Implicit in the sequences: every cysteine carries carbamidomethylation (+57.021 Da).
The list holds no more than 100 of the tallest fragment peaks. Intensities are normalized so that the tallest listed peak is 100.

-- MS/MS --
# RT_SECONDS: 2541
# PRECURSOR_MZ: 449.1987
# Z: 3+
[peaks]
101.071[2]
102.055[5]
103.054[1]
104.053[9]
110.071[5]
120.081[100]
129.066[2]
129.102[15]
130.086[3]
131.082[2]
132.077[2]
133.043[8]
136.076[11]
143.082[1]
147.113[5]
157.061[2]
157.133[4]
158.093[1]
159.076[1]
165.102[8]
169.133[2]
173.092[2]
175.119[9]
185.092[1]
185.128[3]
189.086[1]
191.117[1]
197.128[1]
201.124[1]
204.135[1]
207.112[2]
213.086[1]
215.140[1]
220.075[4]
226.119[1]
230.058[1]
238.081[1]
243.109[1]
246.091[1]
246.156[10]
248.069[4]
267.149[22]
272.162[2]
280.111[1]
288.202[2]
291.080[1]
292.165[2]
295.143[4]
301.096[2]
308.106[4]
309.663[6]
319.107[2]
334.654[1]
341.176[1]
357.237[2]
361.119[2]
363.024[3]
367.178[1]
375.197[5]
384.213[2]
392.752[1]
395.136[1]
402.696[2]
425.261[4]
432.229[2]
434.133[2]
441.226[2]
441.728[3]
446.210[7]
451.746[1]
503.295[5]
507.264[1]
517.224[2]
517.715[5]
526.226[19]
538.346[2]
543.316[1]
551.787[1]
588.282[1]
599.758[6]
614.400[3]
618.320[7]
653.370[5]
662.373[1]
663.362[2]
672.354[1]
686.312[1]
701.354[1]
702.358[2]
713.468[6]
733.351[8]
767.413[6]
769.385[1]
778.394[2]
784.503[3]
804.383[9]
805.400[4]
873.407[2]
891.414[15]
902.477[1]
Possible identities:
* FFCSADDKEAR (99%)
Modified residues: only the fixed ones; Formula: C57H84N16O20S; Theoretical neutral mass: 1344.5769 Da; Error: -1.9 ppm; Matched intensity: 62%; Cleavages seen: 10 of 10
Fragment assignments:
102.055	imm E
120.081	imm F
131.082	internal SA-CO
133.043	imm C(cam)
158.093	y1-NH3
159.076	internal SA
175.119	y1
220.075	internal CS-CO
230.058	internal CS-H2O
246.156	y2
248.069	internal CS
267.149	a2
280.111	internal FC-CO
295.143	b2
301.096	internal CSA-H2O
308.106	internal FC
309.663	y5 2+
319.107	internal CSA
367.178	y6 2+
375.197	y3
395.136	internal FCS
402.696	y7 2+
434.133	internal CSAD
446.210	y8 2+
503.295	y4
517.224	y9-H2O 2+
517.715	y9-NH3 2+
526.226	y9 2+
599.758	y10 2+
618.320	y5
733.351	y6
804.383	y7
873.407	y8-H2O
891.414	y8
Looks chimeric with: MNDIHLR (2+, m/z 449.73): b2 246.091, y2 288.202, b3 361.119, y3 425.261, y4 538.346, y5 653.370, y6 767.413

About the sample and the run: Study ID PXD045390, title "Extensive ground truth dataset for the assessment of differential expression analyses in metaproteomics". The digesting enzyme was trypsin. Data were collected with HCD fragmentation on Orbitrap Exploris 480.